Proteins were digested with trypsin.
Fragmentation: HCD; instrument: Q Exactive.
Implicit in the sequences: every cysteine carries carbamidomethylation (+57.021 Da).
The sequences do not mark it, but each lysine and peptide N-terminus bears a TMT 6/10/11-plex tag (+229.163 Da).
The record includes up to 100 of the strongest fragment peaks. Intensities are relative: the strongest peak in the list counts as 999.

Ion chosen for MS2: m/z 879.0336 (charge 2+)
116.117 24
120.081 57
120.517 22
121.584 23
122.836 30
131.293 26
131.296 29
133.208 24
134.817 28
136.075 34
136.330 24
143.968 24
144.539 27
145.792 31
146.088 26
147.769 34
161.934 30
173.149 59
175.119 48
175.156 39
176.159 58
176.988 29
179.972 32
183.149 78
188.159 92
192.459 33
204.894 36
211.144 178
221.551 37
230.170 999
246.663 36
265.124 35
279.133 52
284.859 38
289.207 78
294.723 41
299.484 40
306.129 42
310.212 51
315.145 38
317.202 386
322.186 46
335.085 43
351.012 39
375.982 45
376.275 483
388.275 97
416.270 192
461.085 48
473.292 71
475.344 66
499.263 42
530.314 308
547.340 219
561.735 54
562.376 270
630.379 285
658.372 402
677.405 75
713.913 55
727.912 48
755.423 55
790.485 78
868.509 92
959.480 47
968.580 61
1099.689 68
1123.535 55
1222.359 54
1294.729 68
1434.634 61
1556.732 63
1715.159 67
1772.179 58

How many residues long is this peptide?
13 residues in total.

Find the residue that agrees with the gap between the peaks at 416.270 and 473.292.
Subtraction gives 57.022, which matches the residue mass of glycine (G) (57.021).

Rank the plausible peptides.
SVGGQPVLIDSVK - 98%

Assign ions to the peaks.
376.275 (y1), 475.344 (y2), 562.376 (y3), 677.405 (y4), 790.485 (y5), 1099.689 (y8), 317.202 (b1), 416.270 (b2), 473.292 (b3), 530.314 (b4), 658.372 (b5), 755.423 (b6), 289.207 (a1), 388.275 (a2), 630.379 (a5), 310.212 (int PVL), 230.170 (tag ion)

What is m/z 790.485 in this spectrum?
The ion y5 accounts for m/z 790.485: the last 5 residues (IDSVK), charge 1+.

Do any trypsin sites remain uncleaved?
The peptide contains none.